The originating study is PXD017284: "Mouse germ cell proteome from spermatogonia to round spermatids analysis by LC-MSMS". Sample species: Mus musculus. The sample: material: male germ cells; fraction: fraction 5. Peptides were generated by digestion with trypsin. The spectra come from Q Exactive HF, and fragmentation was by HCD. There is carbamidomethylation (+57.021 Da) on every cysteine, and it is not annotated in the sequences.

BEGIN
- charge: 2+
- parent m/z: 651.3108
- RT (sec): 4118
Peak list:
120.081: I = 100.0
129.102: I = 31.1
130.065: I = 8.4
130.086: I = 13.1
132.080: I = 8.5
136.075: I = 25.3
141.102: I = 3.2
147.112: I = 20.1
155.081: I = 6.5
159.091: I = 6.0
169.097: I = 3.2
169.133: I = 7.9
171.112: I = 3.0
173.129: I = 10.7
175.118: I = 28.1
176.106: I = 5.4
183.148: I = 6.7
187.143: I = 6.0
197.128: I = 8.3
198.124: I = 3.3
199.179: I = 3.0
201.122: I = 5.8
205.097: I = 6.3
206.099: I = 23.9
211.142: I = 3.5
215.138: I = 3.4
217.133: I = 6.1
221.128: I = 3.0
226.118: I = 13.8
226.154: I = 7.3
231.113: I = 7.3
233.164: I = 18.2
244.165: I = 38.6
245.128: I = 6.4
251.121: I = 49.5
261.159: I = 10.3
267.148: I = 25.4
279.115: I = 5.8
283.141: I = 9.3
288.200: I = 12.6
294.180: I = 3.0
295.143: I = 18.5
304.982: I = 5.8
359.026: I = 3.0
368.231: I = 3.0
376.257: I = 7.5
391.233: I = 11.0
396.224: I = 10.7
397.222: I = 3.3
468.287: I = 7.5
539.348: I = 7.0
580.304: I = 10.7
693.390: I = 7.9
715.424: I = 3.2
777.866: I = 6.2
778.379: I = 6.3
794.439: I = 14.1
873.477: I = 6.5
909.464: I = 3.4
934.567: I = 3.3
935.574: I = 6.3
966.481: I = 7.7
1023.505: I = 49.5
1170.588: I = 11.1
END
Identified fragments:
* 175.118 = y1
* 288.200 = y2
* 580.304 = y4
* 693.390 = y5
* 794.439 = y6
* 909.464 = y7
* 966.481 = y8
* 1023.505 = y9
* 1170.588 = y10
* 279.115 = b2
* 251.121 = a2
* 187.143 = internal-TL-CO
* 197.128 = internal-TL-H2O
* 205.097 = internal-FG
* 215.138 = internal-TL
* 120.081 = imm F
* 136.075 = imm Y
Top hit: MFGGDTLYELR
Assignment confidence: almost certain
PTMs: none | Chemical formula: C58H88N14O18S | Calculated monoisotopic mass: 1300.6122 Da | Mass error: -3.9 ppm | Share of listed intensity explained: 45% | Bonds covered: 9 of 10 | Protein match: Arginine-hydroxylase NDUFAF5, mitochondrial (Ndufaf5, A2APY7) | Location: 188-198 | Observed mass: 1300.607 Da